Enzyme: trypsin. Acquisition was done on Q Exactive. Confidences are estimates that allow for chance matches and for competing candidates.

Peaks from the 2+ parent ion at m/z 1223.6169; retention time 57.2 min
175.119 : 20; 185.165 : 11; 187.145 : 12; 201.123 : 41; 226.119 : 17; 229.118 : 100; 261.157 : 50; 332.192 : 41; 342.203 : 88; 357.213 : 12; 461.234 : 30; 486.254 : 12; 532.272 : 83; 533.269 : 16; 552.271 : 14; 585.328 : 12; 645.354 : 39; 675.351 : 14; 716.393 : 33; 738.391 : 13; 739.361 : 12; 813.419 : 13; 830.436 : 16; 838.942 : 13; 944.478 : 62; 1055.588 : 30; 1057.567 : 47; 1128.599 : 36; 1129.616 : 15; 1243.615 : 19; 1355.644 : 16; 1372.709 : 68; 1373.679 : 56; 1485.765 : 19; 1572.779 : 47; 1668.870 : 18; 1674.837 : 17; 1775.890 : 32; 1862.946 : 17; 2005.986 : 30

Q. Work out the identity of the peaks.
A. 261.157 -> y2+ +NK; 332.192 -> y3+ +A; 461.234 -> y4+ +E; 532.272 -> y5+ +A; 645.354 -> y6+ +I; 716.393 -> y7+ +A; 830.436 -> y8+ +N; 944.478 -> y9+ +N; 1057.567 -> y10+ +I; 1128.599 -> y11+ +A; 1243.615 -> y12+ +D; 1485.765 -> y14+ +IE; 1572.779 -> y15+ +S; 2005.986 -> y20+; 229.118 -> b2+ +VE; 342.203 -> b3+ +L; 585.328 -> b6+ +VGS; 813.419 -> y8-NH3+; 1355.644 -> y13-NH3+; 201.123 -> a2+; 357.213 -> int. LVGS

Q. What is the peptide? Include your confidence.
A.
- VELVGSSTTSIEDAINNAIAEANK	0.99

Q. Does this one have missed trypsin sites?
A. No missed cleavages.

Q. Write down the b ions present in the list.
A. b2, b3 and b6.